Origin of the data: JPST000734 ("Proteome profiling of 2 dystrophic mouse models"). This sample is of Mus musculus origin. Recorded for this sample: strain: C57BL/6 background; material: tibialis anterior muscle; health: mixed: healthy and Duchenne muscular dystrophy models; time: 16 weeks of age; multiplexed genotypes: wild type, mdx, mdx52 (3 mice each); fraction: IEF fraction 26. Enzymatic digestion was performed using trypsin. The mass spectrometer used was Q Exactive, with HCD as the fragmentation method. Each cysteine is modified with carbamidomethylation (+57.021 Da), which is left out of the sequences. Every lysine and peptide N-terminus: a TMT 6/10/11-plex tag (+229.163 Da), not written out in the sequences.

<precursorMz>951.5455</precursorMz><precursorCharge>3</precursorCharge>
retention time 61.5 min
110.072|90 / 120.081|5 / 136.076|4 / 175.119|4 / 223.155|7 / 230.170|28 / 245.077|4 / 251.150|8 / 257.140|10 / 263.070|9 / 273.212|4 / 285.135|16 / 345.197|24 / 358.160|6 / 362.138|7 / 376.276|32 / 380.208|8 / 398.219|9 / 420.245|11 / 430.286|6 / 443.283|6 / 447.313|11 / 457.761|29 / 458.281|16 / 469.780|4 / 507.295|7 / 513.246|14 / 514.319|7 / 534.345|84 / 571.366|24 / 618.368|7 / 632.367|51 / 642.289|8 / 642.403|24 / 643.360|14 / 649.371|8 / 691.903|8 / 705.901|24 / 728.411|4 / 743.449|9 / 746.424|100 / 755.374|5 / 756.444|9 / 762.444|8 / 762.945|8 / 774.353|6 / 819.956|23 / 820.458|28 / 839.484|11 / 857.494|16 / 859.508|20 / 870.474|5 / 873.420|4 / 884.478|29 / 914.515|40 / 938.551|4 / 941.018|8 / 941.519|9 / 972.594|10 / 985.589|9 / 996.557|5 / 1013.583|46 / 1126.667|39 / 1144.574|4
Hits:
1) DILATNGVIHFIDELLIPDSAK [high, 99%]
Mods: only the fixed ones | Formula: C125[13C]8H216N28[15N]2O38 | Monoisotopic mass: 2851.6101 Da | Precursor mass error: +1.6 ppm | Explained intensity: 84% | From protein: Transforming growth factor-beta-induced protein ig-h3 (Tgfbi, P82198) | Protein's organism: Mus musculus | Measured neutral mass: 2851.615 Da
Interpreted peaks: 110.072 -> Imm-H, 120.081 -> Imm-F, 223.155 -> IH-28 internal, 230.170 -> tag ion, 245.077 -> DE internal, 251.150 -> IH internal, 257.140 -> HF-28 internal, 285.135 -> HF internal, 345.197 -> b1, 358.160 -> IDE internal, 376.276 -> y1, 398.219 -> IHF internal, 430.286 -> a2, 447.313 -> y2, 458.281 -> b2, 513.246 -> HFID internal, 534.345 -> y3, 571.366 -> b3, 632.367 -> b10^2+, 642.403 -> b4, 649.371 -> y4, 705.901 -> b11^2+, 728.411 -> y5-18, 743.449 -> b5, 746.424 -> y5, 762.444 -> b12^2+, 762.945 -> b12^2+ isotope, 819.956 -> b13^2+, 820.458 -> b13^2+ isotope, 839.484 -> b6-18, 857.494 -> b6, 859.508 -> y6, 884.478 -> b14^2+, 914.515 -> b7, 941.018 -> b15^2+, 941.519 -> b15^2+ isotope, 972.594 -> y7, 985.589 -> a8, 996.557 -> b8-17, 1013.583 -> b8, 1126.667 -> b9